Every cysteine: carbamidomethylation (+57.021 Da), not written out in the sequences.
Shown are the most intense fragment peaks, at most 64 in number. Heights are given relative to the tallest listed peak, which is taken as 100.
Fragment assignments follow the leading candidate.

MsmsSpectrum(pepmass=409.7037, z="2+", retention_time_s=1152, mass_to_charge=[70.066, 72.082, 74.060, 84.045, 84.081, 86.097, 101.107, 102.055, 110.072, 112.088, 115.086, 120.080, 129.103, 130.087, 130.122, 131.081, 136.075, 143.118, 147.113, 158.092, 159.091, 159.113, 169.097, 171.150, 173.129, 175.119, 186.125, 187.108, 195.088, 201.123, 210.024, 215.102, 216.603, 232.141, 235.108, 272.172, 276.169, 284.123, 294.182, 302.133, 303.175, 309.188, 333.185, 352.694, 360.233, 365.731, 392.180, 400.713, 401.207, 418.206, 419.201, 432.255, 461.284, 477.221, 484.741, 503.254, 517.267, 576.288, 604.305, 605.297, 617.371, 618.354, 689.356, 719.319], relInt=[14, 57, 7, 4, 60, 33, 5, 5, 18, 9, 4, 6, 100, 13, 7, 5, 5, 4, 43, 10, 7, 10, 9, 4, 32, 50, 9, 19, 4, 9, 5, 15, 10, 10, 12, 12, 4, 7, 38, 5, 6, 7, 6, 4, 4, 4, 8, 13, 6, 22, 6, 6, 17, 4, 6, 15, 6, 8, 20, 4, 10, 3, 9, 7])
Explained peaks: 175.119 (y1 +R) | 232.141 (y2 +G) | 418.206 (y4 +GE) | 517.267 (y5 +V) | 604.305 (y6 +S) | 719.319 (y7 +D) | 215.102 (b2 +VD) | 302.133 (b3 +S) | 401.207 (b4 +V) | 158.092 (y1-NH3) | 284.123 (b3-H2O) | 187.108 (a2) | 72.082 (imm. V) | 84.045 (imm. E-H2O) | 102.055 (imm. E) | 112.088 (imm. R-NH3)
Best match: VDSVGEGR
Estimated probability: 0.99
Chemical formula: C32H55N11O14; Theoretical neutral mass: 817.3930 Da; Matched intensity: 29%; Bond coverage: 6 of 7; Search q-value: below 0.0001; Protein: 2-C-methyl-D-erythritol 2,4-cyclodiphosphate synthase (MCS, D7FSD9); Organism: Ectocarpus siliculosus

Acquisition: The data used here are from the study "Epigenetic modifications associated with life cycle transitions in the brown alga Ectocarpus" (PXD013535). The specimen is from Ectocarpus siliculosus. Sample conditions: strain: Ec32; material: histones from isolated nuclei; extract: acid-extracted histones, SDS-PAGE gel band, protease digest. enzyme=trypsin. Mass spectrometer Q Exactive HF-X, fragmentation HCD.